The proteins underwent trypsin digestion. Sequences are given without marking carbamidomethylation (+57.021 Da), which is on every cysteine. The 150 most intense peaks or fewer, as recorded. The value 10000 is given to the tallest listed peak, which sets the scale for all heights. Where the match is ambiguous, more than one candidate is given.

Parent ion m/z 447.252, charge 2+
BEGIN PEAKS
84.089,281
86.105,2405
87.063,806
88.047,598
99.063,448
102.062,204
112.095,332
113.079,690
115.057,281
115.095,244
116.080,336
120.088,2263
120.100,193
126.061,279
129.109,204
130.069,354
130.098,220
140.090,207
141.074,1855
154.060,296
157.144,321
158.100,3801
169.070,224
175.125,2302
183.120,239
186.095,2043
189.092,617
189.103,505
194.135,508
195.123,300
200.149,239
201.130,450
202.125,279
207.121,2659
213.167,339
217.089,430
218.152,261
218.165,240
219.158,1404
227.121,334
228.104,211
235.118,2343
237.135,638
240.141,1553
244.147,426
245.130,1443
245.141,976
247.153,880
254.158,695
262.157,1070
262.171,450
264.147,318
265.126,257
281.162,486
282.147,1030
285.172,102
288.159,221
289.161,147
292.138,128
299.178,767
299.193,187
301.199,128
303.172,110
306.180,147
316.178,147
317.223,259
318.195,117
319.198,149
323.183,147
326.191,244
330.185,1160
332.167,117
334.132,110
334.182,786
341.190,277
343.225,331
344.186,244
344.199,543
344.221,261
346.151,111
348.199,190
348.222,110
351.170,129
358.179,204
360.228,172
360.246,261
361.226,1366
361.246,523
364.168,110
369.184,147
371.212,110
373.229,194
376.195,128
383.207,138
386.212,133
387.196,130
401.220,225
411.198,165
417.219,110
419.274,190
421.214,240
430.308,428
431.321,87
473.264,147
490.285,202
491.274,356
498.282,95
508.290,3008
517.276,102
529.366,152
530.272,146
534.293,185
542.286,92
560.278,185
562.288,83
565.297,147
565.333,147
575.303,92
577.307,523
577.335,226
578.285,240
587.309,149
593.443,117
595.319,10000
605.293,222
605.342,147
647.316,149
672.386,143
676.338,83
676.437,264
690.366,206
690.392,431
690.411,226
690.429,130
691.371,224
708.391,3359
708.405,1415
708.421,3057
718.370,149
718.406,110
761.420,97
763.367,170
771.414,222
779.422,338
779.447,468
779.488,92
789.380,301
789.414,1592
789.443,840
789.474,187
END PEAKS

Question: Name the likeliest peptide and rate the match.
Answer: {"NALSFVSR": 0.99}

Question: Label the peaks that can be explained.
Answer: y2-NH3 245.130, y2 262.157, b3-H2O 281.162, b3-NH3 282.147, b3 299.178, y3-NH3 344.199, y3 361.226, b4-NH3 369.184, b4 386.212, y4-H2O 490.285, y4 508.290, y5-H2O 577.307, y5-NH3 578.285, y5 595.319, y6-H2O 690.392, y6-NH3 691.371, y6 708.405, y7-H2O 761.420, y7 779.447

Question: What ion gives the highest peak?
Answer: Ion: y5. m/z: 595.319. Corresponds to the last 5 residues (SFVSR), charge 1+.

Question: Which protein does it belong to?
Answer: Chemotaxis protein CheY (AA973_01960, A0A1A9HAR0, Helicobacter pylori), residues 54 to 61; number of other genes with the same peptide: 8.